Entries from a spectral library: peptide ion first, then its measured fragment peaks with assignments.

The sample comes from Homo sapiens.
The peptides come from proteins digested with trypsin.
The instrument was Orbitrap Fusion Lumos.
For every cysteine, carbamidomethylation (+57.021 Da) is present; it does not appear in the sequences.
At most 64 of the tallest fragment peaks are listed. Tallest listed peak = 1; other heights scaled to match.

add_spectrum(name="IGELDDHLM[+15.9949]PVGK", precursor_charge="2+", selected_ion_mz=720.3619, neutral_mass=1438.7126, msms={
    108.705: 0.09,
    110.071: (0.09, "Imm-H"),
    115.522: 0.08,
    115.548: 0.09,
    116.279: 0.09,
    118.288: 0.11,
    122.028: 0.09,
    125.713: 0.10,
    129.102: (0.40, "y1-18"),
    130.086: (0.12, "y1-17"),
    147.113: (0.21, "y1"),
    169.134: 0.25,
    171.113: (0.35, "b2"),
    186.123: (0.16, "y2-18"),
    197.126: 0.14,
    199.181: 0.23,
    202.598: 0.13,
    204.135: (0.89, "y2"),
    221.097: 0.17,
    243.135: (0.37, "internal-EL"),
    300.157: (0.65, "b3"),
    311.138: 0.22,
    400.257: (1.00, "y4"),
    547.295: (0.19, "y5"),
    561.987: 0.15,
    570.792: (0.24, "y10^2"),
    583.320: 0.36,
    631.825: (0.20, "y12-64^2"),
    632.324: (0.21, "y12-64^2 iso1"),
    635.307: (0.17, "y11^2"),
    660.375: (0.17, "y6"),
    663.825: (0.45, "y12^2"),
    688.368: (0.76, "p-64^2"),
    690.303: 0.17,
    694.753: 0.19,
    753.389: 0.47,
    754.396: 0.48,
    780.361: (0.28, "b7"),
    893.445: (0.31, "b8"),
    927.385: 0.21,
    963.490: (0.28, "y9-64"),
    1011.546: 0.40,
    1011.800: 0.22,
    1027.484: (0.42, "y9"),
    1040.475: (0.62, "b9"),
    1076.599: 0.20,
    1172.592: (0.35, "b11-64")
})
Confidence: 99%

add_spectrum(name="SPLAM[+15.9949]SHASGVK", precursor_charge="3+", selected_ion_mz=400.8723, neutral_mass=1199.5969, msms={
    107.967: 0.08,
    110.072: (0.04, "Imm-H"),
    121.611: 0.04,
    129.103: (0.10, "y1-18"),
    130.087: (0.07, "y1-17"),
    131.718: 0.04,
    138.055: 0.04,
    147.113: (0.12, "y1"),
    157.097: (0.13, "a2"),
    157.134: 0.07,
    178.296: 0.19,
    183.150: 0.12,
    185.093: (0.06, "b2"),
    213.994: 0.16,
    221.576: 0.05,
    257.000: 0.25,
    282.980: 0.13,
    284.011: 0.24,
    292.221: 0.04,
    299.012: 0.08,
    301.119: 0.05,
    342.016: 0.09,
    342.999: 0.05,
    352.345: 0.05,
    378.368: 0.05,
    417.215: 0.05,
    418.998: 1.00,
    420.224: (0.09, "y9-64^2"),
    452.223: (0.17, "y9^2"),
    461.274: (0.08, "y5"),
    508.762: (0.06, "y10^2"),
    598.328: (0.08, "y6"),
    685.367: (0.10, "y7"),
    1130.686: 0.06
})
Confidence: 99%

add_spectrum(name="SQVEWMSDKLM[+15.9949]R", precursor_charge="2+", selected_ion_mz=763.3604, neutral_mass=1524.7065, msms={
    105.066: 0.13,
    110.071: 0.07,
    112.104: 0.07,
    116.290: 0.08,
    122.524: 0.12,
    124.402: 0.07,
    129.103: 0.21,
    139.179: 0.09,
    157.339: 0.09,
    175.120: (0.18, "y1"),
    178.296: 0.51,
    216.099: (1.00, "b2"),
    219.485: 0.10,
    265.119: 0.13,
    294.766: 0.13,
    311.828: 0.11,
    315.168: (0.27, "b3"),
    321.241: 0.11,
    341.222: 0.16,
    365.209: 0.13,
    435.629: 0.13,
    499.342: 0.13,
    541.766: (0.19, "y8^2"),
    563.338: (0.15, "y4"),
    584.300: 0.13,
    630.289: (0.14, "b5"),
    642.295: 0.11,
    701.401: (0.28, "y6-64"),
    731.368: (0.26, "p-64^2"),
    731.870: (0.32, "p-64^2 iso1"),
    758.393: 0.13,
    765.399: (0.31, "y6"),
    832.435: (0.22, "y7-64"),
    848.470: 0.22,
    896.444: (0.36, "y7"),
    1018.517: (0.39, "y8-64"),
    1082.516: (0.34, "y8"),
    1147.570: (0.20, "y9-64"),
    1148.569: 0.29,
    1211.557: (0.27, "y9"),
    1246.625: (0.24, "y10-64")
})
Confidence: 99%

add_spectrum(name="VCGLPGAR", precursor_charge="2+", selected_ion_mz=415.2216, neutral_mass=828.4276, msms={
    117.103: 0.02,
    129.103: 0.01,
    136.076: 0.01,
    139.087: 0.02,
    143.119: 0.01,
    165.716: 0.01,
    175.121: (0.02, "y1"),
    188.335: 0.01,
    201.123: 0.01,
    218.060: 0.01,
    226.119: 0.02,
    232.117: 0.01,
    238.120: 0.11,
    255.648: 0.01,
    260.107: (0.02, "b2"),
    296.926: 0.01,
    326.968: 0.20,
    331.147: 0.02,
    344.978: 1.00,
    383.202: (0.02, "y4-17"),
    399.008: 0.03,
    400.232: (0.09, "y4"),
    513.315: (0.02, "y5"),
    570.336: (0.09, "y6"),
    573.322: 0.01,
    590.332: 0.02,
    591.330: 0.09,
    593.944: 0.01,
    642.280: 0.01,
    662.368: 0.03,
    708.408: 0.03,
    730.365: (0.05, "y7")
})
Confidence: 99%